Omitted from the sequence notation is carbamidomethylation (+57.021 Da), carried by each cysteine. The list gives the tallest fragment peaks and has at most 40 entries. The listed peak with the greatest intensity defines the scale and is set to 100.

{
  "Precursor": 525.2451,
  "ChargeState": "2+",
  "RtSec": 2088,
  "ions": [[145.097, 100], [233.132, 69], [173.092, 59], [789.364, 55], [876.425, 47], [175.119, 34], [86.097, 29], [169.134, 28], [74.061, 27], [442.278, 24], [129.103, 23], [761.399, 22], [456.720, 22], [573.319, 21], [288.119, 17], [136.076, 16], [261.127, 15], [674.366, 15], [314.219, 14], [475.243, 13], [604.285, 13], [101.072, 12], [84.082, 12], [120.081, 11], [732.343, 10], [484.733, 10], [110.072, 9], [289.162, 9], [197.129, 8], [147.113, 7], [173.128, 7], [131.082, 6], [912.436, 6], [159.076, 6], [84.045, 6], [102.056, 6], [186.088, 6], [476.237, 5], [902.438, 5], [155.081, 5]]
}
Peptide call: M(ox)LGQEWNR, probability 99%
PTMs: oxidation on M1; Chemical formula: C44H68N14O14S; Mass error: -0.3 ppm; Explained intensity: 34%; Backbone bonds with an ion: 6 of 7; Precursor neutral mass: 1048.476 Da
Fragment ions: 84.045 [imm. E-H2O]; 86.097 [imm. L/I]; 101.072 [imm. Q]; 102.056 [imm. E]; 175.119 [y1]; 197.129 [b2-CH4SO]; 233.132 [a2]; 261.127 [b2]; 289.162 [y2]; 475.243 [y3]; 604.285 [y4]; 732.343 [y5]; 789.364 [y6]

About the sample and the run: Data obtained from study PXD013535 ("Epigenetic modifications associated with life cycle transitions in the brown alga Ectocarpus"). Organism: Ectocarpus siliculosus. Conditions of this sample: strain: Ec32; material: histones from isolated nuclei; extract: acid-extracted histones, SDS-PAGE gel band, protease digest. Protein cleavage by trypsin. Fragmentation by HCD; spectra measured on Q Exactive HF-X.